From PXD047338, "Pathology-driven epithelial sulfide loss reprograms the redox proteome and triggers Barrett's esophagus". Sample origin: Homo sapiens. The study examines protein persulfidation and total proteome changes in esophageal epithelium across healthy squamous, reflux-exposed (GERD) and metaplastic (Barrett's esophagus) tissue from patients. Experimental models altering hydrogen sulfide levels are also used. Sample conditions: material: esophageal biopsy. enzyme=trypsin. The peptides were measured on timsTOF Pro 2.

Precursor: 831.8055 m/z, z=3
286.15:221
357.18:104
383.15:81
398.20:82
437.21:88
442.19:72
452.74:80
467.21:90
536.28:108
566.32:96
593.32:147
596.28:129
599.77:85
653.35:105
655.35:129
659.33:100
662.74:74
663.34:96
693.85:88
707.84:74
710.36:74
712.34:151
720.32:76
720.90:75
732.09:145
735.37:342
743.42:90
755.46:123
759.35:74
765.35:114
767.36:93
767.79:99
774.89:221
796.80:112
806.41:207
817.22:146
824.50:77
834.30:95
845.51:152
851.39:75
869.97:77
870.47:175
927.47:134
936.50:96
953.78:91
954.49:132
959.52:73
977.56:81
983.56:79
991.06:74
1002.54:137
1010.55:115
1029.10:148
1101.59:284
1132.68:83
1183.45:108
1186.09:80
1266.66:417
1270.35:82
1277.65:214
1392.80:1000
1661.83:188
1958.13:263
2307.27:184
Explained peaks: 755.46 is y7 | 870.47 is y8 +D | 983.56 is y9 +I | 1392.80 is y13 | 1958.13 is y20 | 1029.10 is y21^2+ +V | 732.09 is y22^3+ +H | 437.21 is b4 | 536.28 is b5 +V | 735.37 is b8 +GAA | 806.41 is b9 +A | 1002.54 is b11 +PV | 1101.59 is b12 +V | 869.97 is b18^2+ | 655.35 is b14-17^2+ | 357.18 is int. IDQ
Putative peptide: DAIHVGAAAPVVPQALIDQLKPGGR (90%)
Theoretical neutral mass: 2492.3863 Da
Mass error: +3.3 ppm
Explained intensity: 38%
Backbone bonds with an ion: 10 of 24
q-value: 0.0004
Protein: Protein-L-isoaspartate(D-aspartate) O-methyltransferase (PCMT1, P22061)
Location: 154-178
Species: Homo sapiens
Peptide ends: one end was not made by the enzyme
Stretches of unproven order: D1-I3, G6-A8, P10-V11, P13-L16, Q19-R25